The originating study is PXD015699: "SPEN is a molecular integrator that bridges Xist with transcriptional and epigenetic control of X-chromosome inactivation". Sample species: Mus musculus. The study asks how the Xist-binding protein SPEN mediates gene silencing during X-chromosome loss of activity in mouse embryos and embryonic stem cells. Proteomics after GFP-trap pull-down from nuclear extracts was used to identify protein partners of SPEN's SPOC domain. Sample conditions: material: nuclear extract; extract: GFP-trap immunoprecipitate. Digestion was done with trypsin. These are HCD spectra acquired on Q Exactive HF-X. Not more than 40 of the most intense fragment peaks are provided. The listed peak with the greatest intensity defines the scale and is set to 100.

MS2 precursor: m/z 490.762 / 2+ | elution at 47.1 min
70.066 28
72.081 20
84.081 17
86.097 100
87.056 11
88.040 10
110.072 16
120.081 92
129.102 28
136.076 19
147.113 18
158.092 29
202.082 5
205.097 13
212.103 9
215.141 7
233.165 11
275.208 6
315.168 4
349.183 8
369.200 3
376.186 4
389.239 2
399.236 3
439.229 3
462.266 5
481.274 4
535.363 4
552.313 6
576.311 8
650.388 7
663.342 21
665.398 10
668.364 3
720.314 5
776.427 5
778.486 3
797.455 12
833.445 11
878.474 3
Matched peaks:
349.183 → y3 +SSR
462.266 → y4 +L
576.311 → y5 +N
663.342 → y6 +S
776.427 → y7 +L
833.445 → y8 +G
205.097 → b2 +FG
158.092 → y1-NH3
86.097 → imm(L/I)
87.056 → imm(N)
120.081 → imm(F)
Likeliest peptide: FGLSNLSSR, probability 99%
Mods: none | Elemental formula: C42H69N13O14 | Intensity explained: 53% | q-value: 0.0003 | Protein's organism: Mus musculus
Probable second peptide in the scan: NSIILTYR/2 at m/z 490.28, with b2 202.082, b3 315.168, y3 439.229, y4 552.313, y5 665.398, y6 778.486